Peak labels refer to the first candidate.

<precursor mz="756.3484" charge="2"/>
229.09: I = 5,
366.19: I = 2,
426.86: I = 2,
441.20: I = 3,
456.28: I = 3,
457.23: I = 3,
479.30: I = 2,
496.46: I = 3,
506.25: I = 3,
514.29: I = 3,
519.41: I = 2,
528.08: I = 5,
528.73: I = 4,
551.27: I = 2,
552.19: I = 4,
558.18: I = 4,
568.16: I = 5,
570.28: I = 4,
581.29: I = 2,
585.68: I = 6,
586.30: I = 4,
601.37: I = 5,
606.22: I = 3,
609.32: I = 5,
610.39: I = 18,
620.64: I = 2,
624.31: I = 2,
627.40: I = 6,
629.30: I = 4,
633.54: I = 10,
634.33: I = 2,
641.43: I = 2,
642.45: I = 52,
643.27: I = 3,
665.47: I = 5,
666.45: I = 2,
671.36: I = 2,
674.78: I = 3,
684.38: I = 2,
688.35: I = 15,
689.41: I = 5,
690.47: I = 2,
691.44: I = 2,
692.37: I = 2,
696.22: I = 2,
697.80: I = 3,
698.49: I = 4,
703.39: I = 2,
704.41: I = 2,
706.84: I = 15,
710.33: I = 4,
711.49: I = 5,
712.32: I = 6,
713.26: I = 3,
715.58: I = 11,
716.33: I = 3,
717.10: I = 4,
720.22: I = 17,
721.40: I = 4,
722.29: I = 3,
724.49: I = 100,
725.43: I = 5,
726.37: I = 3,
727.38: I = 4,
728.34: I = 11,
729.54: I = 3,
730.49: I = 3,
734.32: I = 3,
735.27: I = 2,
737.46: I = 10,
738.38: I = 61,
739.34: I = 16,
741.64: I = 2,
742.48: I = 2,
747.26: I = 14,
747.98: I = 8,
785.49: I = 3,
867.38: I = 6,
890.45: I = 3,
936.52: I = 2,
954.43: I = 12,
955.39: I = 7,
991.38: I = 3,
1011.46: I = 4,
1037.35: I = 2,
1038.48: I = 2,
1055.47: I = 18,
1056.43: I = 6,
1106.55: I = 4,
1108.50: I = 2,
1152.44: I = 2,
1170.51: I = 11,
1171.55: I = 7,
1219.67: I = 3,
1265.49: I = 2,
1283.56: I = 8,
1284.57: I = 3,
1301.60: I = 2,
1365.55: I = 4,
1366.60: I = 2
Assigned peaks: y4 = 551.27; y5 +N = 665.47; y7 +DS = 867.38; y8 +S = 954.43; y9 +T = 1055.47; y10 +D = 1170.51; y11 +L = 1283.56; y11^2 = 642.45; y12^2 +E = 706.84; b2 +VE = 229.09; b4 +LD = 457.23; b5 +T = 558.18; b10 = 1108.50; b12 +KE = 1365.55; y6-18 = 734.32; y9-17 = 1038.48; y10-18 = 1152.44; y11-18 = 1265.49; y11-18^2 = 633.54; parent-18^2 = 747.26; y5 M+1 = 666.45; y8 M+1 = 955.39; y9 M+1 = 1056.43; y10 M+1 = 1171.55; y11 M+1 = 1284.57; b12 M+1 = 1366.60
Leading candidate: VELDTSDSNM(+15.99)KEK - confident
Modifications: oxidation on M10; Calculated monoisotopic mass: 1510.6821 Da; Precursor mass error: +0.1 ppm; Matched intensity: 31%; Backbone bonds with an ion: 10 of 12; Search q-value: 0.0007; Protein's organism: Butyrivibrio fibrisolvens; Measured neutral mass: 1510.682 Da; Stretches of unproven order: D7-S8, K11-E12

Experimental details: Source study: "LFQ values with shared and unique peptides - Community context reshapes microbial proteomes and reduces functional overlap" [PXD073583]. Digest: trypsin. The fragmentation method was CID. Fragment m/z values are accurate only to about 0.5.